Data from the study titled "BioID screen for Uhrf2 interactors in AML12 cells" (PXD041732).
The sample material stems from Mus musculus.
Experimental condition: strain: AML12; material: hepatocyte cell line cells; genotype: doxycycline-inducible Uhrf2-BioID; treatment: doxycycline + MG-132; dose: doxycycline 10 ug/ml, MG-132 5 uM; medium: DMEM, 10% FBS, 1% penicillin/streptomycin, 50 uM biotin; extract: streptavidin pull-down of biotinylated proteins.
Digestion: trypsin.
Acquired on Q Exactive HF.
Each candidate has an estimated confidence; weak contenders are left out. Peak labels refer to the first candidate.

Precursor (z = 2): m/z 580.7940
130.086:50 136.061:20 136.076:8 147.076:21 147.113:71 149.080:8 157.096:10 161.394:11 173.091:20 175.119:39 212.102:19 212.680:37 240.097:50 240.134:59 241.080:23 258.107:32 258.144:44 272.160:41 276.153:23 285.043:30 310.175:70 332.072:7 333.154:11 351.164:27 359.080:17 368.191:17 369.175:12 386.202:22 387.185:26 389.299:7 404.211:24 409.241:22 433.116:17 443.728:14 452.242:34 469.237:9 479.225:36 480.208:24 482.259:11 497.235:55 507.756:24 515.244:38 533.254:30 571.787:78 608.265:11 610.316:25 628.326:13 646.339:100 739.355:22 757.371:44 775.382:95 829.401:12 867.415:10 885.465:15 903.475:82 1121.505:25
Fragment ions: 147.113 [y1 +K] | 276.153 [y2 +E] | 404.211 [y3 +Q] | 533.254 [y4 +E] | 646.339 [y5 +L] | 775.382 [y6 +E] | 903.475 [y7 +K] | 452.242 [y7^2] | 258.107 [b2 +EQ] | 386.202 [b3 +K] | 515.244 [b4 +E] | 628.326 [b5 +L] | 757.371 [b6 +E] | 130.086 [y1-NH3] | 258.144 [y2-H2O] | 387.185 [y3-NH3] | 885.465 [y7-H2O] | 443.728 [y7-NH3^2] | 507.756 [y8-NH3^2] | 240.097 [b2-H2O] | 241.080 [b2-NH3] | 368.191 [b3-H2O] | 369.175 [b3-NH3] | 497.235 [b4-H2O] | 610.316 [b5-H2O] | 739.355 [b6-H2O] | 867.415 [b7-H2O] | 571.787 [precursor-H2O^2]
Call: EQKELEQEK
Match confidence: 99%
Mods: none | Calculated mass: 1159.5721 Da | Mass error: +1.2 ppm | Explained intensity: 63% | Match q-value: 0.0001 | From protein: Nuclear mitotic apparatus protein 1 (Numa1, E9Q7G0) | Residues: 747-755 | Observed mass: 1159.573 Da | Stretches of unproven order: E1-Q2